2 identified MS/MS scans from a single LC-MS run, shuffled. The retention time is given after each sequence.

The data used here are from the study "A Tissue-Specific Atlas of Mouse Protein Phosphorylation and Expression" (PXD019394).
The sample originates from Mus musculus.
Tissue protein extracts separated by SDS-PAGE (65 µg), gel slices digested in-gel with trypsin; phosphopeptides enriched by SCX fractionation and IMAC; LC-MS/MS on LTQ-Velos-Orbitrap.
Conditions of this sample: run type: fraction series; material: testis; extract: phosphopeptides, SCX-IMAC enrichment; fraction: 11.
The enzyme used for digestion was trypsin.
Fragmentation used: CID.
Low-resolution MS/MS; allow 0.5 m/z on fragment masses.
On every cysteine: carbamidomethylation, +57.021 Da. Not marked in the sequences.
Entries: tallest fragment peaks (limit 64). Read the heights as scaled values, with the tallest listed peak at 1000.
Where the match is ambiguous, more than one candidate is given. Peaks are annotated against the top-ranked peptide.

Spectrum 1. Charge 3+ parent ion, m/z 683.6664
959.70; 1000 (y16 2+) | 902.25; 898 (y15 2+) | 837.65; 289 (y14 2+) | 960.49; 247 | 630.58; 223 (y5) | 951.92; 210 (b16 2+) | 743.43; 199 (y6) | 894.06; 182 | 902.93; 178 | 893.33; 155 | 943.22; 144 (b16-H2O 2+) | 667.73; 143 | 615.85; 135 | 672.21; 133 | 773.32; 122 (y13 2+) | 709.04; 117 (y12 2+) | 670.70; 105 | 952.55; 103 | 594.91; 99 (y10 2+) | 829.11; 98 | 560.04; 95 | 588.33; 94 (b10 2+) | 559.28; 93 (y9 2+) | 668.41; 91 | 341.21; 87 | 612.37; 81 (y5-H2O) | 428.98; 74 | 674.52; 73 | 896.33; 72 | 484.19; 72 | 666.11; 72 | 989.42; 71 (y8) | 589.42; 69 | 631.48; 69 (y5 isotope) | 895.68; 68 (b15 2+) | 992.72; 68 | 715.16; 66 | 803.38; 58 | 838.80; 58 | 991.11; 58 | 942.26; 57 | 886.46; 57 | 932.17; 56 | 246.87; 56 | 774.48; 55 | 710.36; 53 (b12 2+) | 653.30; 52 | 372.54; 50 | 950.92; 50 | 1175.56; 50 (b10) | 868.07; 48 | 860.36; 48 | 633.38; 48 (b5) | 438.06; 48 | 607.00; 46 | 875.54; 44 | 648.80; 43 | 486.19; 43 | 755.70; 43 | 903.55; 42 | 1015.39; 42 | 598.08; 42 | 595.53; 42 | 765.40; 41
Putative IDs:
  MDEQEDLAKDMLEQLLK (confident)
RT: 63.1 min

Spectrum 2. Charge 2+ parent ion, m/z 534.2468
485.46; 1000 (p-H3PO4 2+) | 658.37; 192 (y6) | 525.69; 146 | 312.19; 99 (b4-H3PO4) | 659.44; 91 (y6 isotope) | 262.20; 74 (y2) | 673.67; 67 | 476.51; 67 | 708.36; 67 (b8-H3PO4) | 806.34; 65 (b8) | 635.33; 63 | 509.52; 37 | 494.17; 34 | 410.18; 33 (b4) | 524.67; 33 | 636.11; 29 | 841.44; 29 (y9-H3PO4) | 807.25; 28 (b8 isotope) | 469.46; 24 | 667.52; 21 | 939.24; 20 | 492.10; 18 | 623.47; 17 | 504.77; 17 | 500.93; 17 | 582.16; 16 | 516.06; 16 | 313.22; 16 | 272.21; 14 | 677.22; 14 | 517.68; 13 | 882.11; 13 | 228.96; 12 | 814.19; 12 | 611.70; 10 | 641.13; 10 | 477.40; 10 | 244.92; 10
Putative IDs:
  KGGS[Phospho]PGLESR (confident)
RT: 21.8 min